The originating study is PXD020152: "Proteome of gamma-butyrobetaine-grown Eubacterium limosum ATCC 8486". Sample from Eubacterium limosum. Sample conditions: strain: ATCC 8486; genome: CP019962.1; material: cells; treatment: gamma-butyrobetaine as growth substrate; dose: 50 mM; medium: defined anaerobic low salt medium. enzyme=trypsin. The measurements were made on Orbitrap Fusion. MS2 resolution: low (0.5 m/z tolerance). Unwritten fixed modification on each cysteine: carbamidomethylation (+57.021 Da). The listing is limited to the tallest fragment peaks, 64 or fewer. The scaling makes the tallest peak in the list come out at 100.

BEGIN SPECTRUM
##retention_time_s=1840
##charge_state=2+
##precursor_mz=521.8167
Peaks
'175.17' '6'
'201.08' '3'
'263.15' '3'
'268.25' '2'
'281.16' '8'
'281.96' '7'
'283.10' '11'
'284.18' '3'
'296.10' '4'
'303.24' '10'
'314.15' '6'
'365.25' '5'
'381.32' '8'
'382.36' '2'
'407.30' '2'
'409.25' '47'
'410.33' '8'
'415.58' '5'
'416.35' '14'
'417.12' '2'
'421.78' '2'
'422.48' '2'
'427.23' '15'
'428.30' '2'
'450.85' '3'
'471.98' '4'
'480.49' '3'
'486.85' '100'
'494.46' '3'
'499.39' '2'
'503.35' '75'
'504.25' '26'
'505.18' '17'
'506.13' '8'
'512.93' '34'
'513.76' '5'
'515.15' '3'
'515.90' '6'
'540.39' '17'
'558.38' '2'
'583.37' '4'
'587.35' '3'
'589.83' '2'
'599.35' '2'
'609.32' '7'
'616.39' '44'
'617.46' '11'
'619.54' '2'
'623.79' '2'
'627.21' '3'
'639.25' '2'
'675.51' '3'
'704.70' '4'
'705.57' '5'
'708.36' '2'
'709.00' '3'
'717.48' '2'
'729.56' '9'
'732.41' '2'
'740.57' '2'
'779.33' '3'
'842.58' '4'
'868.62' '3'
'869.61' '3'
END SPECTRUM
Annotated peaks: 175.17 is y1; 303.24 is y2; 416.35 is y3; 503.35 is y4; 616.39 is y5; 729.56 is y6; 365.25 is y6(2+); 842.58 is y7; 201.08 is b2; 314.15 is b3; 427.23 is b4; 540.39 is b5; 740.57 is b7; 868.62 is b8; 409.25 is b4-H2O; 609.32 is b6-H2O; 512.93 is p-H2O(2+); 410.33 is b4-H2O+i; 428.30 is b4+i; 504.25 is y4+i; 617.46 is y5+i
Shortlist:
  EALLLSLQR (99%)
Intensity explained: 57% | Cleavages seen: 7 of 8 | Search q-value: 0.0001 | Order not fixed by the main ion series: E1-A2